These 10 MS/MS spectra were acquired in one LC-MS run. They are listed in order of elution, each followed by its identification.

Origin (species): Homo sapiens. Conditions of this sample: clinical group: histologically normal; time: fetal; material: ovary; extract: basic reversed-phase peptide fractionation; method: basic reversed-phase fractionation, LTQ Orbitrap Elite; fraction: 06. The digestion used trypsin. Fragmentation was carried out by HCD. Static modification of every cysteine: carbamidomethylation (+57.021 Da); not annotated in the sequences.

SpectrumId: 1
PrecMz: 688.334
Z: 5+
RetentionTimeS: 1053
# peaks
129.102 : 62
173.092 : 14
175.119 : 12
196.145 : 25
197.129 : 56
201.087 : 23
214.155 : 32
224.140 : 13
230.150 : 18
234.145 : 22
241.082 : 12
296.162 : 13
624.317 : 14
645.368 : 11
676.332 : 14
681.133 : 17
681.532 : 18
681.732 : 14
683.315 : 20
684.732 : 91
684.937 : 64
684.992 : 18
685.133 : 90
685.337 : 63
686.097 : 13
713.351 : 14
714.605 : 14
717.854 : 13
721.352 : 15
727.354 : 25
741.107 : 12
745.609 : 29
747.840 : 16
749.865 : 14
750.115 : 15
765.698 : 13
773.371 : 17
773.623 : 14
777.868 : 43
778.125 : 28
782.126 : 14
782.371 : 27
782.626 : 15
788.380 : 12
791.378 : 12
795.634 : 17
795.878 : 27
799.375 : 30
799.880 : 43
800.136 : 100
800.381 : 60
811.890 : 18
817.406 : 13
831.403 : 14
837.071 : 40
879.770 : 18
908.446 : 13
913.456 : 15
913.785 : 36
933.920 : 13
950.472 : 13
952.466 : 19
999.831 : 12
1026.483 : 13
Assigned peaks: 234.145 y(2), 683.315 y(12)^2+, 747.840 y(13)^2+, 811.890 y(14)^2+, 933.920 y(16)^2+, 1026.483 y(18)^2+, 727.354 y(19)^3+, 765.698 y(20)^3+, 799.375 y(21)^3+, 837.071 y(22)^3+, 879.770 y(23)^3+, 913.456 y(24)^3+, 908.446 b(16)^2+, 129.102 y(1)-H2O, 224.140 b(2)-H2O, 296.162 b(3)-NH3, 685.337 b(12)-NH3^2+, 214.155 a(2), 684.732 parent-H2O^5+, 684.937 parent-NH3^5+, 685.133 parent-NH3^5+ 13C, 913.785 y(24)^3+ 13C
Proposed peptide: QLAEEETKITDKGKEDKENRDQSAQCTASK (0.90)
Mods: only the fixed ones | From protein: E3 ubiquitin-protein ligase HUWE1 (HUWE1, Q7Z6Z7) | Order not shown by the fragments: Q1-E6, G13-K14, E15-D16, N19-A28, S29-K30

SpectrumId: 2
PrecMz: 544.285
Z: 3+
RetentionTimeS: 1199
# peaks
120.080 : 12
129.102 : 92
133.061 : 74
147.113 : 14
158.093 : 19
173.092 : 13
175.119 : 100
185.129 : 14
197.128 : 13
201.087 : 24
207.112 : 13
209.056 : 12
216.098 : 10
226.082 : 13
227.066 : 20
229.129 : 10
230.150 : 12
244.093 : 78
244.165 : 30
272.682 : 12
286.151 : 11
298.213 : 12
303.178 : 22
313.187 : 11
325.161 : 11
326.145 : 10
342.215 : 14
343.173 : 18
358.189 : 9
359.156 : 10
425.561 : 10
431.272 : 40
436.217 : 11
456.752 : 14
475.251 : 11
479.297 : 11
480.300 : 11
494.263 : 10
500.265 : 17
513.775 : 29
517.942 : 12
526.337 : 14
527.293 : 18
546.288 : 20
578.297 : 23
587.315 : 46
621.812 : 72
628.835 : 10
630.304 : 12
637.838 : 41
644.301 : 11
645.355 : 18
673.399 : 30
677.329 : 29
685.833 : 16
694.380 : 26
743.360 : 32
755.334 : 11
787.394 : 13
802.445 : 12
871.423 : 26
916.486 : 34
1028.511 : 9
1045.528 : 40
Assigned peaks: 175.119 y(1), 303.178 y(2), 431.272 y(3), 272.682 y(4)^2+, 673.399 y(5), 802.445 y(6), 916.486 y(7), 1045.528 y(8), 587.315 y(9)^2+, 637.838 y(10)^2+, 425.561 y(10)^3+, 694.380 y(11)^2+, 244.093 b(2), 158.093 y(1)-NH3, 286.151 y(2)-NH3, 628.835 y(10)-H2O^2+, 226.082 b(2)-H2O, 227.066 b(2)-NH3, 216.098 a(2), 230.150 TK internal
Proposed peptide: DQLTKENEELKQR (0.99)
Mods: none | From protein: Nucleoprotein TPR (TPR, P12270) | Order not shown by the fragments: D1-Q2

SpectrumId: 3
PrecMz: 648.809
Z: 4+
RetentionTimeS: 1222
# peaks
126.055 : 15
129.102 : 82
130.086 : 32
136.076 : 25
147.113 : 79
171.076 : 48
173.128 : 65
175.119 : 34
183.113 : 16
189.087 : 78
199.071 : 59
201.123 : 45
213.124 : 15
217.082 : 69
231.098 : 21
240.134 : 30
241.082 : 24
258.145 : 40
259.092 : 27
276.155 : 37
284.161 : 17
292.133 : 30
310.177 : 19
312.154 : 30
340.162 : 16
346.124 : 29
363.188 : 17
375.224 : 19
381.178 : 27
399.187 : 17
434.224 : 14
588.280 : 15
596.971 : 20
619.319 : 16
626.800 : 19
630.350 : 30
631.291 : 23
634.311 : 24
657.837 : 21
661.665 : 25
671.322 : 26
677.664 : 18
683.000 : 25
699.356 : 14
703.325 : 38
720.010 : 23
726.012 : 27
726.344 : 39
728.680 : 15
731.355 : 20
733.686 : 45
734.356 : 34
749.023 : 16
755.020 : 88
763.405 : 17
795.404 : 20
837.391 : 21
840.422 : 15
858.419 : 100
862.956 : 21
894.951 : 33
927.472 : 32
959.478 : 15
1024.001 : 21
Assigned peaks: 147.113 y(1), 276.155 y(2), 375.224 y(3), 858.419 y(7), 657.837 y(11)^2+, 731.355 y(12)^2+, 795.404 y(13)^2+, 894.951 y(15)^2+, 596.971 y(15)^3+, 959.478 y(16)^2+, 1024.001 y(17)^2+, 683.000 y(17)^3+, 726.012 y(18)^3+, 755.020 y(19)^3+, 217.082 b(2), 129.102 y(1)-H2O, 130.086 y(1)-NH3, 258.145 y(2)-H2O, 840.422 y(7)-H2O, 699.356 y(12)-CH4SO^2+, 763.405 y(13)-CH4SO^2+, 862.956 y(15)-CH4SO^2+, 927.472 y(16)-CH4SO^2+, 199.071 b(2)-H2O, 312.154 b(3)-H2O, 399.187 b(4)-H2O, 189.087 a(2), 173.128 SL-CO internal, 183.113 SL-H2O internal, 201.123 SL internal, 231.098 EE-CO internal, 241.082 EE-H2O internal, 259.092 EE internal, 346.124 SEE internal, 726.344 y(18)^3+ 13C
Proposed peptide: ESLSEEEAQKM(+15.99)GRKDPEQEVEK (0.99)
Mods: oxidation on M11 | From protein: Serrate RNA effector molecule homolog (SRRT, Q9BXP5) | Order not shown by the fragments: E1-S2, A8-Q9, G12-D15, P16-E19

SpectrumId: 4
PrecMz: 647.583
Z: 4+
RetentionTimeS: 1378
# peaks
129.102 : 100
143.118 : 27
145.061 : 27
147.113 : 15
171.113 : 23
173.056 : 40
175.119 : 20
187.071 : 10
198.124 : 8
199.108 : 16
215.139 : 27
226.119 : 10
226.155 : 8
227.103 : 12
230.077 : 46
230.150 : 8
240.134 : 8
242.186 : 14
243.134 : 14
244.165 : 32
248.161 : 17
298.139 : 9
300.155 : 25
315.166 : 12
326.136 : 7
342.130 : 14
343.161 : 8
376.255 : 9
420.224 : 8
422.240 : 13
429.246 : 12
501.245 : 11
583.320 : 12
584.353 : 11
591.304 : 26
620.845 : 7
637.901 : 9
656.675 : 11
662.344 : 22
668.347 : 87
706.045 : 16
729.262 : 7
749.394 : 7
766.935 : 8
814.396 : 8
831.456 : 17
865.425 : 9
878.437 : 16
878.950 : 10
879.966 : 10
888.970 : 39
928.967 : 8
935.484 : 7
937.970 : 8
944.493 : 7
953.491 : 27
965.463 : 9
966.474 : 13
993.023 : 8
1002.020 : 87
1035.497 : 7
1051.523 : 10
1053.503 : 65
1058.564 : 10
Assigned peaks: 147.113 y(1), 248.161 y(2), 376.255 y(3), 766.935 y(12)^2+, 831.456 y(13)^2+, 888.970 y(14)^2+, 953.491 y(15)^2+, 1002.020 y(16)^2+, 668.347 y(16)^3+, 1058.564 y(17)^2+, 706.045 y(17)^3+, 173.056 b(1), 230.077 b(2), 343.161 b(3), 129.102 y(1)-H2O, 230.150 y(2)-H2O, 244.165 y(4)-NH3^2+, 879.966 y(14)-H2O^2+, 944.493 y(15)-H2O^2+, 145.061 a(1), 315.166 a(3), 143.118 GL-CO internal, 171.113 GL internal, 199.108 PE-CO internal, 215.139 LE-CO internal, 227.103 PE internal, 243.134 LE internal, 300.155 GLE internal, 342.130 PED internal, 729.262 PEDEEE internal
Proposed peptide: (+43.01)-EGLELPEDEEEKKKQEEKKTK (0.99)
Mods: carbamylation on the N-terminus | Order not shown by the fragments: E10-K18

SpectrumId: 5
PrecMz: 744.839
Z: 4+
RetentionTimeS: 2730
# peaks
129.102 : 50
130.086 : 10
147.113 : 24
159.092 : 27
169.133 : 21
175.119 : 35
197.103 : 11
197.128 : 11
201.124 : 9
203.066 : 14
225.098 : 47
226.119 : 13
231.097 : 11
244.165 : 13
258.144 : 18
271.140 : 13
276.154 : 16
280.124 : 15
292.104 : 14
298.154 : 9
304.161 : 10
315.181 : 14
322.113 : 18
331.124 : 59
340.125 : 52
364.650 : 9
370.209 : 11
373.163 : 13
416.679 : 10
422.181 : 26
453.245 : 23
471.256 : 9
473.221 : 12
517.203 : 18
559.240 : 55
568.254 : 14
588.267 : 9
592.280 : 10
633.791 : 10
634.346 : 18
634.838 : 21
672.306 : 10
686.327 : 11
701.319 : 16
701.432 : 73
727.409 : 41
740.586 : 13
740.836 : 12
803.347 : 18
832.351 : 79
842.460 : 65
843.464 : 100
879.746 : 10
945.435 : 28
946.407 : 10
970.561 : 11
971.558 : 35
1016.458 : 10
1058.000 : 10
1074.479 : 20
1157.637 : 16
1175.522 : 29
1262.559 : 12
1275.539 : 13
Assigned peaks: 175.119 y(1), 422.181 y(3), 559.240 y(4), 280.124 y(4)^2+, 373.163 y(5)^2+, 832.351 y(6), 416.679 y(6)^2+, 945.435 y(7), 473.221 y(7)^2+, 1074.479 y(8), 1175.522 y(9), 588.267 y(9)^2+, 686.327 y(11)^2+, 879.746 y(22)^3+, 225.098 b(2), 340.125 b(3), 803.347 b(14)^2+, 568.254 b(15)^3+, 1016.458 b(18)^2+, 364.650 y(5)-NH3^2+, 322.113 b(3)-H2O, 701.319 b(12)-H2O^2+, 197.103 a(2), 740.586 parent-NH3^4+, 169.133 PV-CO internal, 197.128 PV internal, 201.124 VT internal, 203.066 SD internal, 231.097 TE internal, 159.092 W immonium, 740.836 parent-NH3^4+ 13C
Proposed peptide: HSDPESDFYRGKGEPVTELSWHSCR (0.99)
Mods: only the fixed ones | From protein: STAGA complex 65 subunit gamma (SUPT7L, O94864) | Order not shown by the fragments: H1-S2, P4-E14, S23-C24

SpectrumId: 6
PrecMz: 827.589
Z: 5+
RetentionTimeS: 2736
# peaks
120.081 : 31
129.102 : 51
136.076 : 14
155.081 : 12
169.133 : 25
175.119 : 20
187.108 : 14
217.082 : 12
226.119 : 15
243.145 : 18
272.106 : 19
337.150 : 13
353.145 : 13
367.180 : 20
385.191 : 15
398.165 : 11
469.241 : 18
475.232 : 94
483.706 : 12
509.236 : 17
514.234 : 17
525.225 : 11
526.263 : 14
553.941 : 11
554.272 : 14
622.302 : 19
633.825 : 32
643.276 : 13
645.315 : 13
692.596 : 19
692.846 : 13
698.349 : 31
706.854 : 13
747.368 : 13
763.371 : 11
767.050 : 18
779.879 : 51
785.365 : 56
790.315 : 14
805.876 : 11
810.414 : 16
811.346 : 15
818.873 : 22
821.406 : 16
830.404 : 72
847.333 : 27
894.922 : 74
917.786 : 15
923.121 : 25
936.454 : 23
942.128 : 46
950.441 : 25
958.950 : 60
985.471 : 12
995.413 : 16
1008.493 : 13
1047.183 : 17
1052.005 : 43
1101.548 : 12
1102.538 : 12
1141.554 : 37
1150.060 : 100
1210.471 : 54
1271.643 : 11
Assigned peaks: 175.119 y(1), 645.315 y(5), 633.825 y(10)^2+, 698.349 y(11)^2+, 779.879 y(12)^2+, 830.404 y(13)^2+, 553.941 y(13)^3+, 894.922 y(14)^2+, 958.950 y(15)^2+, 1008.493 y(16)^2+, 1052.005 y(17)^2+, 1101.548 y(18)^2+, 1150.060 y(19)^2+, 767.050 y(19)^3+, 923.121 y(23)^3+, 942.128 y(24)^3+, 1047.183 y(27)^3+, 995.413 b(8), 821.406 y(13)-H2O^2+, 950.441 y(15)-NH3^2+, 1141.554 y(19)-NH3^2+, 272.106 b(2)-NH3, 385.191 b(3)-NH3, 514.234 b(4)-NH3, 643.276 b(5)-NH3, 155.081 GP internal, 187.108 VS internal, 217.082 TD internal, 243.145 NK internal, 398.165 GPEN internal, 469.241 PENK internal, 120.081 F immonium, 136.076 Y immonium, 554.272 y(13)^3+ 13C
Proposed peptide: CKLEEMGFTDVGPENKPVSVQETYEAKRHEFHGER (0.85)
Mods: only the fixed ones | From protein: Septin-10 (SEPTIN10, Q9P0V9) | Order not shown by the fragments: C1-F8, T9-V11, P13-K16, A26-E30, F31-E34

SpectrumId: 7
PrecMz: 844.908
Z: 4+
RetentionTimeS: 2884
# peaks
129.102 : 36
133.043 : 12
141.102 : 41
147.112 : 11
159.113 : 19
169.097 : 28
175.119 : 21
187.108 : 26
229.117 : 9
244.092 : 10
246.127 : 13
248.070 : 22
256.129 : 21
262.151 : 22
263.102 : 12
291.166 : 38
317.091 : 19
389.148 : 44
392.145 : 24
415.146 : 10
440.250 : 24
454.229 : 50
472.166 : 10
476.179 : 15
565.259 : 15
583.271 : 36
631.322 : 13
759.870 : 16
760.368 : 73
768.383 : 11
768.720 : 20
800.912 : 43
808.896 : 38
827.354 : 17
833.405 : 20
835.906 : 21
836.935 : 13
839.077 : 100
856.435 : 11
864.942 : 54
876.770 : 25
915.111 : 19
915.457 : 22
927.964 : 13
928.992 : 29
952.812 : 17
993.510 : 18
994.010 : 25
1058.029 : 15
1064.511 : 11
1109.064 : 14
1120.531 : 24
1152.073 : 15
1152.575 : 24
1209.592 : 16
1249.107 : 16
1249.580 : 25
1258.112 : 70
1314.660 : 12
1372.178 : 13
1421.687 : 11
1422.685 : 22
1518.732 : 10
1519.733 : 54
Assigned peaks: 175.119 y(1), 631.322 y(11)^2+, 800.912 y(14)^2+, 864.942 y(16)^2+, 928.992 y(17)^2+, 993.510 y(18)^2+, 1058.029 y(19)^2+, 1152.073 y(21)^2+, 768.383 y(21)^3+, 1209.592 y(22)^2+, 1258.112 y(23)^2+, 839.077 y(23)^3+, 1314.660 y(24)^2+, 876.770 y(24)^3+, 1372.178 y(25)^2+, 915.111 y(25)^3+, 952.812 y(26)^3+, 187.108 b(2), 856.435 y(16)-NH3^2+, 1249.107 y(23)-H2O^2+, 169.097 b(2)-H2O, 256.129 b(3)-H2O, 159.113 a(2), 229.117 LD internal, 248.070 SC internal, 389.148 CLD internal, 476.179 SCLD internal, 133.043 C(cam) immonium, 768.720 y(21)^3+ 13C, 994.010 y(18)^2+ 13C, 1152.575 y(21)^2+ 13C
Proposed peptide: VSSSCLDLPDSTEEKGAPIETLGYHSASNRR (0.90)
Mods: only the fixed ones | From protein: Regulation of nuclear pre-mRNA domain-containing protein 2 (RPRD2, Q5VT52) | Order not shown by the fragments: V1-S2, S3-C5, S11-T12, G16-A17, P18-E20, T21-R30

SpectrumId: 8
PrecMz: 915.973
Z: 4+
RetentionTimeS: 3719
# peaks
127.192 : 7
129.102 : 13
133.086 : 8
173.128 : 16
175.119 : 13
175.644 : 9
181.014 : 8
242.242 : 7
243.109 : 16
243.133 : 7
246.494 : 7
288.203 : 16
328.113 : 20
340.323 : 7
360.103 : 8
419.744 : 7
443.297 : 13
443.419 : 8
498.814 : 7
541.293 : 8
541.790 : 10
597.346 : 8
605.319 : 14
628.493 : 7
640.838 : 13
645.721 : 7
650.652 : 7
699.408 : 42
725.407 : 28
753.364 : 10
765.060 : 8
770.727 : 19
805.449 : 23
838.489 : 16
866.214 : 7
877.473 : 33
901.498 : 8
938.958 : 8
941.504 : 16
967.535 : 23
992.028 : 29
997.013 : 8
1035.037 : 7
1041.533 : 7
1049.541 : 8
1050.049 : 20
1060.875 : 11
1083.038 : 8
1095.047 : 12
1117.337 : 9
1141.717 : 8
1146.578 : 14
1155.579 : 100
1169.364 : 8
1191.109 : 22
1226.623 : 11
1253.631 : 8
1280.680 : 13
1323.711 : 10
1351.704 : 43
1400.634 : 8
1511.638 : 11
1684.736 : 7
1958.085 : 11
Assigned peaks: 175.119 y(1), 288.203 y(2), 699.408 y(12)^2+, 805.449 y(14)^2+, 877.473 y(16)^2+, 941.504 y(17)^2+, 992.028 y(18)^2+, 1049.541 y(19)^2+, 1155.579 y(21)^2+, 770.727 y(21)^3+, 1191.109 y(22)^2+, 1226.623 y(23)^2+, 597.346 b(6), 725.407 b(7), 838.489 b(8), 419.744 b(8)^2+, 967.535 b(9), 541.293 b(10)^2+, 605.319 b(11)^2+, 1280.680 b(12), 640.838 b(12)^2+, 1351.704 b(13), 1146.578 y(21)-H2O^2+, 1323.711 a(13), 243.109 NQ internal, 243.133 LE internal, 328.113 PDD internal, 541.790 b(10)^2+ 13C
Proposed peptide: RALQAGQLENQAAPDDTQGSPDLGAVELRIEELR (0.90)
Mods: none | From protein: Serine/threonine-protein kinase N1 (PKN1, Q16512) | Order not shown by the fragments: R1-G6, P14-D15, G19-S20, P21-D22, L23-E32

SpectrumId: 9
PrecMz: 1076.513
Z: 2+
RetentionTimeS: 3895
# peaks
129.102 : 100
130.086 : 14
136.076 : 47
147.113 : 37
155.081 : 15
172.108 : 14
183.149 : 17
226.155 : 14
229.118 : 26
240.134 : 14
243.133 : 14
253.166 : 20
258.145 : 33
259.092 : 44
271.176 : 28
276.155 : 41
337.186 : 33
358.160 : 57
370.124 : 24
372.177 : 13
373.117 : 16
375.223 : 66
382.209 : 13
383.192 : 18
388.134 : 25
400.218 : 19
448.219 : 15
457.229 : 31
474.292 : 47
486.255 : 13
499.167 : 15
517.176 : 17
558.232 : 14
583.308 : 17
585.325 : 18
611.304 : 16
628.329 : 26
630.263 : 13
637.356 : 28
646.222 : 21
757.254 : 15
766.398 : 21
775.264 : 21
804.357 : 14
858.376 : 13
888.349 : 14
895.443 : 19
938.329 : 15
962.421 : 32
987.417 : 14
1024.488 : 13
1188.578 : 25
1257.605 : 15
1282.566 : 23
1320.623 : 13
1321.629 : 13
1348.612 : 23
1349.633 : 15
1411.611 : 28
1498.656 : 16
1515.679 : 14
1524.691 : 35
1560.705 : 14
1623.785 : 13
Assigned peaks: 147.113 y(1), 276.155 y(2), 375.223 y(3), 474.292 y(4), 637.356 y(5), 766.398 y(6), 895.443 y(7), 1024.488 y(8), 1282.566 y(10), 1411.611 y(11), 1524.691 y(12), 172.108 b(1), 271.176 b(2), 400.218 b(3), 628.329 b(5), 1515.679 b(12), 129.102 y(1)-H2O, 130.086 y(1)-NH3, 258.145 y(2)-H2O, 253.166 b(2)-H2O, 382.209 b(3)-H2O, 383.192 b(3)-NH3, 611.304 b(5)-NH3, 229.118 VE internal, 243.133 LE internal, 259.092 EE internal, 358.160 VEE internal, 370.124 EEE-H2O internal, 372.177 LEE internal, 388.134 EEE internal, 457.229 VEEV internal, 517.176 EEEE internal, 136.076 Y immonium
Proposed peptide: (+43.01)-KVEEVLEEEEEEYVVEK (0.99)
Mods: carbamylation on the N-terminus | From protein: Chromobox protein homolog 1 (CBX1, P83916) | Order not shown by the fragments: E4-V5

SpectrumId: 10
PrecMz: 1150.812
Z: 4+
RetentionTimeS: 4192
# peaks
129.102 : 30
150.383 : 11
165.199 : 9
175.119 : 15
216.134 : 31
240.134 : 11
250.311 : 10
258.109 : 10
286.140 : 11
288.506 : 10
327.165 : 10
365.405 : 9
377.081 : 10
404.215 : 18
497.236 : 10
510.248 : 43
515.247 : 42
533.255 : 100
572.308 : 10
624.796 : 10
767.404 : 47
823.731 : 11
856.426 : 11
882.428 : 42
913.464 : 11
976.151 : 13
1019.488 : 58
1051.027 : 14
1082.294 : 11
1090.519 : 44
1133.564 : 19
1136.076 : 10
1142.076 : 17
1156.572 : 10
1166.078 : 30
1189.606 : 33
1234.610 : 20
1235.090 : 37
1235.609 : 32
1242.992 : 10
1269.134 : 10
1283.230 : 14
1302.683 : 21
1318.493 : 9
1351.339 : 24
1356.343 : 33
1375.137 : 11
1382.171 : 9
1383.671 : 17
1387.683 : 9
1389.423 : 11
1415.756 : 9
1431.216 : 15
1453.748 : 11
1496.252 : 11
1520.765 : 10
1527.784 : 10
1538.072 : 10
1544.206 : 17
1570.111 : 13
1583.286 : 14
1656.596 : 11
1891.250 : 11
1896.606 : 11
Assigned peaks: 175.119 y(1), 767.404 y(7), 882.428 y(8), 1019.488 y(9), 510.248 y(9)^2+, 1090.519 y(10), 1189.606 y(11), 1302.683 y(12), 1051.027 y(19)^2+, 1166.078 y(21)^2+, 1234.610 y(22)^2+, 856.426 y(23)^3+, 1583.286 y(28)^2+, 1356.343 y(35)^3+, 404.215 b(4), 533.255 b(5), 624.796 b(11)^2+, 1383.671 b(37)^3+, 258.109 b(3)-H2O, 515.247 b(5)-H2O, 216.134 SK internal
Proposed peptide: STSKEPVDFEQWIEKDLVHTEGQLQNEEIVAHDGSATYLR via the M+1 peak (0.90)
Mods: none | From protein: Intraflagellar transport protein 25 homolog (IFT25, Q9Y547) | Order not shown by the fragments: S1-K4, P6-Q11, I13-L17, T20-E21, G22-E28, G34-T37, Y38-L39